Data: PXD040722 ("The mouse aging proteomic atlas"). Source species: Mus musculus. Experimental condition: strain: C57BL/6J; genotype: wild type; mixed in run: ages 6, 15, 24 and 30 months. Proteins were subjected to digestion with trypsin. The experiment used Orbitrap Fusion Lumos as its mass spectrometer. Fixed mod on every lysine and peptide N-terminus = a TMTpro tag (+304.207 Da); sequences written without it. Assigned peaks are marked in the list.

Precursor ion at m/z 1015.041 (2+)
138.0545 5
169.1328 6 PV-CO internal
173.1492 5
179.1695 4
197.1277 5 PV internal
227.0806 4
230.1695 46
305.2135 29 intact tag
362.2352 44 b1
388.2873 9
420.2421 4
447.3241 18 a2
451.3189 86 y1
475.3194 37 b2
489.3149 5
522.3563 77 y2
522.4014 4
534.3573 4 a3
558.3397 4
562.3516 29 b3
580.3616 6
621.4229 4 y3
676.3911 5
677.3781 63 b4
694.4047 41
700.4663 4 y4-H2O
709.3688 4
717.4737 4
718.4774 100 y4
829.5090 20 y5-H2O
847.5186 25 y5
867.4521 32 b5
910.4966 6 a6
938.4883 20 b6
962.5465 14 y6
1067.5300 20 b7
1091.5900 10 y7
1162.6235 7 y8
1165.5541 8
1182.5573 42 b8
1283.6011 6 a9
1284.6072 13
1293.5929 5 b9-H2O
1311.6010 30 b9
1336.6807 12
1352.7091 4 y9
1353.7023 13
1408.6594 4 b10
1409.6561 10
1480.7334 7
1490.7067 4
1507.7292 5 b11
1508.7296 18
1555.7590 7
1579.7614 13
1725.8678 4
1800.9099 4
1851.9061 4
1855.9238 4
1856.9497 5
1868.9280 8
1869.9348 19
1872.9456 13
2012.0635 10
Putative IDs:
1. GLSDW[+3.9949]AEDEPVAK	fairly confident, 90%
Molecular formula: C77[13C]14H143N17[15N]4O30
Matched intensity: 70%
Cleavages seen: 12 of 12
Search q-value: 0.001
Protein: Aldehyde dehydrogenase, dimeric NADP-preferring (Aldh3a1, P47739)
Taxon: Mus musculus
Neutral mass: 2028.067 Da
Order not fixed by the main ion series: none